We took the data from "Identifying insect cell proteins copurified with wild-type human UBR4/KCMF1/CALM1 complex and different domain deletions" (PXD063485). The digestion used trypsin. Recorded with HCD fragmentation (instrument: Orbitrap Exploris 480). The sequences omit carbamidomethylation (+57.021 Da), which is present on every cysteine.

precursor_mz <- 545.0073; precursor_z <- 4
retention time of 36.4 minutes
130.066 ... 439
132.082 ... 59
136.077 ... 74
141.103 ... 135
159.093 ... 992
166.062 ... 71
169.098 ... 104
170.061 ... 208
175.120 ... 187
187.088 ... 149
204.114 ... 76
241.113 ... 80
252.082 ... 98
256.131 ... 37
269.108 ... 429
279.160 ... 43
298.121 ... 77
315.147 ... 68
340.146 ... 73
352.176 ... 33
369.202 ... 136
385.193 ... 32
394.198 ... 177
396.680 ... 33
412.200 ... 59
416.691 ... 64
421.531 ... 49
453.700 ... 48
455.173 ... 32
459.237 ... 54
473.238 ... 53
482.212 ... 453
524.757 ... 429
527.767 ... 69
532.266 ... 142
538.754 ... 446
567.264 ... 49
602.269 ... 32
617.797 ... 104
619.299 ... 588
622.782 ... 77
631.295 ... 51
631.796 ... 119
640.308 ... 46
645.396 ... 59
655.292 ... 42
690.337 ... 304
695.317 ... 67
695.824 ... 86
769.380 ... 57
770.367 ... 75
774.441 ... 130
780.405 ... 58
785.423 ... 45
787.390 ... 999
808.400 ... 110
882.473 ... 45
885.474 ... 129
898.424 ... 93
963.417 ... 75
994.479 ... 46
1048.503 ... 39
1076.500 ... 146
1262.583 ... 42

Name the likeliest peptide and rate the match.
MHADLSHGGGLWQPASYGHR (99%)

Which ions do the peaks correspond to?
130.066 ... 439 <none>
132.082 ... 59 <none>
136.077 ... 74 <Imm-Y>
141.103 ... 135 <internal-PA-CO>
159.093 ... 992 <Imm-W>
166.062 ... 71 <none>
169.098 ... 104 <internal-PA>
170.061 ... 208 <none>
175.120 ... 187 <y1>
187.088 ... 149 <none>
204.114 ... 76 <none>
241.113 ... 80 <a2>
252.082 ... 98 <none>
256.131 ... 37 <internal-PAS>
269.108 ... 429 <b2>
279.160 ... 43 <none>
298.121 ... 77 <none>
315.147 ... 68 <internal-WQ>
340.146 ... 73 <b3>
352.176 ... 33 <y3-NH3>
369.202 ... 136 <y3>
385.193 ... 32 <y7-H2O++>
394.198 ... 177 <y7++>
396.680 ... 33 <b7++>
412.200 ... 59 <internal-WQP>
416.691 ... 64 <none>
421.531 ... 49 <b12+++>
453.700 ... 48 <b9++>
455.173 ... 32 <b4>
459.237 ... 54 <none>
473.238 ... 53 <none>
482.212 ... 453 <b10++>
524.757 ... 429 <none>
527.767 ... 69 <none>
532.266 ... 142 <y4>
538.754 ... 446 <b11++>
567.264 ... 49 <none>
602.269 ... 32 <y5-NH3>
617.797 ... 104 <none>
619.299 ... 588 <y5>
622.782 ... 77 <none>
631.295 ... 51 <none>
631.796 ... 119 <b12++>
640.308 ... 46 <none>
645.396 ... 59 <none>
655.292 ... 42 <b6>
690.337 ... 304 <y6>
695.317 ... 67 <none>
695.824 ... 86 <b13++>
769.380 ... 57 <y7-H2O>
770.367 ... 75 <y7-NH3>
774.441 ... 130 <none>
780.405 ... 58 <none>
785.423 ... 45 <none>
787.390 ... 999 <y7>
808.400 ... 110 <none>
882.473 ... 45 <none>
885.474 ... 129 <none>
898.424 ... 93 <y8-NH3>
963.417 ... 75 <b10>
994.479 ... 46 <none>
1048.503 ... 39 <a11>
1076.500 ... 146 <b11>
1262.583 ... 42 <b12>